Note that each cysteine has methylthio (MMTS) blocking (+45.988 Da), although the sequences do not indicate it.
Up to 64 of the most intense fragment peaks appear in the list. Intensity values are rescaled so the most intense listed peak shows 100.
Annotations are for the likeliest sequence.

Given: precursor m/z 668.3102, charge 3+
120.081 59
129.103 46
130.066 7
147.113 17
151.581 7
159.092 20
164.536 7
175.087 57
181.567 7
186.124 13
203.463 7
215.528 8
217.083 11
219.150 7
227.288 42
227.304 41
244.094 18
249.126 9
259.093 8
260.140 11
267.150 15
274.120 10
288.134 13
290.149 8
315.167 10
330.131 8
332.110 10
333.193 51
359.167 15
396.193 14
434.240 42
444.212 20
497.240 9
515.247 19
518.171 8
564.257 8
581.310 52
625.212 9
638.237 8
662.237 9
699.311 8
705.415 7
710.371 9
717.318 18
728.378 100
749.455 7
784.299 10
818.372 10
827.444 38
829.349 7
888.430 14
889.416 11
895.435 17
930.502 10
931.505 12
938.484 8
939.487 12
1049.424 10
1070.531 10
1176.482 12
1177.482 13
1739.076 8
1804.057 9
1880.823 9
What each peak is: 147.113 (y_1), 333.193 (y_2), 434.240 (y_3), 581.310 (y_4), 728.378 (y_5), 827.444 (y_6), 1070.531 (y_8), 186.124 (b_2), 315.167 (b_3), 444.212 (b_4), 515.247 (b_5), 717.318 (b_6), 359.167 (b_6++), 818.372 (b_7), 1176.482 (b_10), 129.103 (y_1-H2O), 710.371 (y_5-H2O), 938.484 (y_7-NH3), 497.240 (b_5-H2O), 699.311 (b_6-H2O), 217.083 (int TD), 244.094 (int DQ), 249.126 (int FT), 259.093 (int EE), 260.140 (int TW-CO), 274.120 (int AW(+15.99)), 288.134 (int TW), 330.131 (int EEA), 332.110 (int TDD), 396.193 (int FFT), 120.081 (Imm-F), 159.092 (Imm-W), 1177.482 (b_10 iso1)
Sequence: GKEEAW(+15.99)TDDQVFFTWK
Confidence: 0.90
Alternatives: n/a
PTMs: oxidation on W6; Elemental formula: C93H127N21O29; Precursor mass error: -1.0 ppm; Backbone bonds with an ion: 13 of 15; Measured neutral mass: 2001.909 Da; Stretches of unproven order: G1-K2, D9-Q10

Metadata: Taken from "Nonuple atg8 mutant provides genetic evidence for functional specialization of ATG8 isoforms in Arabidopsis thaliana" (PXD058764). Sampled organism(s): Arabidopsis thaliana. Sample details: strain: Col-0; material: seedlings, 7-day-old; extract: streptavidin pull-down of biotinylated proteins, on-bead trypsin digest. Enzyme used for proteolysis: trypsin. The measurements used Orbitrap Exploris 480 as the mass spectrometer and HCD for fragmentation.